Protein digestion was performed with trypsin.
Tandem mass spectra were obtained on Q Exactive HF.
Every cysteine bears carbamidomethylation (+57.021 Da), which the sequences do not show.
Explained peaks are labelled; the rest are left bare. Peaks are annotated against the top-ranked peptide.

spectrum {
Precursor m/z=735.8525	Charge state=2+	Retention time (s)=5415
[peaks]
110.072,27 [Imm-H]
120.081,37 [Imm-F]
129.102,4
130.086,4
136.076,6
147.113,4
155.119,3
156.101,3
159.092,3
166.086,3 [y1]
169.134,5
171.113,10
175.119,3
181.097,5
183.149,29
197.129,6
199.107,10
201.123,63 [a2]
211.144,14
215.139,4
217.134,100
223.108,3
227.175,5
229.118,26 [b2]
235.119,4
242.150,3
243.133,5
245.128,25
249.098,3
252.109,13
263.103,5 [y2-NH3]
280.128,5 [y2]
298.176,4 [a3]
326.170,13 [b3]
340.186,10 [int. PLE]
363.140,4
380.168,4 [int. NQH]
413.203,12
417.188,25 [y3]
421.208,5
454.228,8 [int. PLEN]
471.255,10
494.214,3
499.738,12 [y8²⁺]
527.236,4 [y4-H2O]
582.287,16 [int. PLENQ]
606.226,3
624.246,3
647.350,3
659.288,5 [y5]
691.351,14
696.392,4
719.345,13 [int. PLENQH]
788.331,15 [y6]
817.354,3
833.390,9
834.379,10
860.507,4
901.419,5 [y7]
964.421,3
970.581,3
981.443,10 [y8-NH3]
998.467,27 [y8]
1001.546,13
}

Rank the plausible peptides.
DLPFPLENQHNF
Confidence in the match: confident
Other contenders: none found

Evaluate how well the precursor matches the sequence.
The m/z calculates to 735.8542, so the error is -2.4 ppm.

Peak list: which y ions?
y1, y2, y3, y5, y6, y7 and y8.

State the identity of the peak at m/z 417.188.
At m/z 417.188: y3, corresponding to the last 3 residues (HNF), charge 1+.